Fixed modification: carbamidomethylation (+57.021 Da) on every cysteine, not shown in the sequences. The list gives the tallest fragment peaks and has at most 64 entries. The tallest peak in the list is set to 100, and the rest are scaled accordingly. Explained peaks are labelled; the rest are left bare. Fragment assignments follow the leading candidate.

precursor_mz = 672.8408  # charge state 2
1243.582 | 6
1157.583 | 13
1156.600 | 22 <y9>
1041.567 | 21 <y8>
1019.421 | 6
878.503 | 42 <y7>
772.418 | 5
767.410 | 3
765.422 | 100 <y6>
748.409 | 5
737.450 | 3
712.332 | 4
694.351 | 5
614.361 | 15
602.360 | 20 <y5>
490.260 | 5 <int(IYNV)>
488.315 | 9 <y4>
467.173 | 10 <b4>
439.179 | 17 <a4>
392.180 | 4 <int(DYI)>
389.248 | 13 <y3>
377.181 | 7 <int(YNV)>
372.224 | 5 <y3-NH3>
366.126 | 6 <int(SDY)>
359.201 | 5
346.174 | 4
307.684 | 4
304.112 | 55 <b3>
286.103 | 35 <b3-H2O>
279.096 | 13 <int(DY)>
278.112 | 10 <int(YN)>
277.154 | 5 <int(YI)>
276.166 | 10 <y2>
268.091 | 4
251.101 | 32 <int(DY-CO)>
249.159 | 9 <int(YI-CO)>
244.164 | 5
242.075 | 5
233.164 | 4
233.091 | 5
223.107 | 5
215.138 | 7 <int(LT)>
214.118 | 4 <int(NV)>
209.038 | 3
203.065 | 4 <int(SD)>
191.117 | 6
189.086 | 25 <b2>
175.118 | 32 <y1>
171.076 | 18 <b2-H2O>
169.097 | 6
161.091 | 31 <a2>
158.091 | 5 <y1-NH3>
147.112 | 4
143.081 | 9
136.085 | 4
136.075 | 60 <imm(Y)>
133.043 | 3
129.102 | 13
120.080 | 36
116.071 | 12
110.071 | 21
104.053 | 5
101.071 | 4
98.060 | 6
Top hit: TSDYIYNVLTR - 99%
Elemental formula: C60H93N15O20 | Monoisotopic mass: 1343.6721 Da | Mass error: -3.8 ppm | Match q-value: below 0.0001 | Protein match: Protein translocase subunit SecY (secY, A0A0K2G9W1) | Protein positions: 356-366 | Taxon: Nitrospira moscoviensis | Precursor neutral mass: 1343.667 Da | Order not shown by the fragments: T1-S2

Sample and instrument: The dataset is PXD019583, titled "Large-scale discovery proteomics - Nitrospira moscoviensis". Species: Nitrospira moscoviensis. The sample: run type: fraction series; strain: M-1; genome: NZ_CP011801.1; material: cells; medium: NOB mineral salts medium with nitrite; setting: membrane bioreactor, steady state; extract: soluble protein fraction, high pH reversed-phase fractionated; fraction: high pH fraction 8. The proteins had been digested by trypsin. Analysis was carried out on Q Exactive.